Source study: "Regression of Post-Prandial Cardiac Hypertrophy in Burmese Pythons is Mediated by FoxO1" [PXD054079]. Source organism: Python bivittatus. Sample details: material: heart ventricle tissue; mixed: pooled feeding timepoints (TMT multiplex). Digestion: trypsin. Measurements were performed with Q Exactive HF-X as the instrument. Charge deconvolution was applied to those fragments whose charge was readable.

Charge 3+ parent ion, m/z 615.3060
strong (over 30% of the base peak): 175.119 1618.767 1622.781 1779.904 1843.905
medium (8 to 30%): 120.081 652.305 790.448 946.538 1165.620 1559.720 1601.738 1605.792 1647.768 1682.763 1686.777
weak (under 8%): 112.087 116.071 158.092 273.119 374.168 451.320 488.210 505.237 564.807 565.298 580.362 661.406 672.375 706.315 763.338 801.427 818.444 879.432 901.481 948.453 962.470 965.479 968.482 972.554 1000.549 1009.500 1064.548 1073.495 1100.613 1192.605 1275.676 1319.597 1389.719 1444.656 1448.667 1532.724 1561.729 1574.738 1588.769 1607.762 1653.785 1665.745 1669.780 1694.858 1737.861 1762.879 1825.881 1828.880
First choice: [TMTpro]-RNNEM[Oxidation]VQFNTDR, secure
Mods: a TMTpro tag on the N-terminus and oxidation on M5; Elemental formula: C69[13C]7H123N23[15N]2O26S; Mass error: -0.3 ppm; Bond coverage: 6 of 11; Protein match: Myotilin isoform X1 (MYOT, A0A9F2NW81); Location: 403-414; Protein's organism: Python bivittatus; Neutral mass: 1842.896 Da; Residues the ladder does not order: R1-E4, N9-D11
Fragment matches:
- 175.12: y1
- 505.24: y4
- 652.31: y5
- 879.43: y7
- 818.44: b4
- 965.48: b5
- 1064.55: b6
- 1192.61: b7
- 1669.78: b11
- 158.09: y1-17
- 273.12: y2-17
- 374.17: y3-17
- 488.21: y4-17
- 763.34: y6-17
- 962.47: y8-64
- 1319.60: y11-64
- 672.38: b3-17
- 901.48: b5-64
- 948.45: b5-17
- 1000.55: b6-64
- 1275.68: b8-64
- 1389.72: b9-64
- 1605.79: b11-64
- 661.41: a3
- 790.45: a4
- 1843.91: precursor
- 112.09: Imm-R-17
- 120.08: Imm-F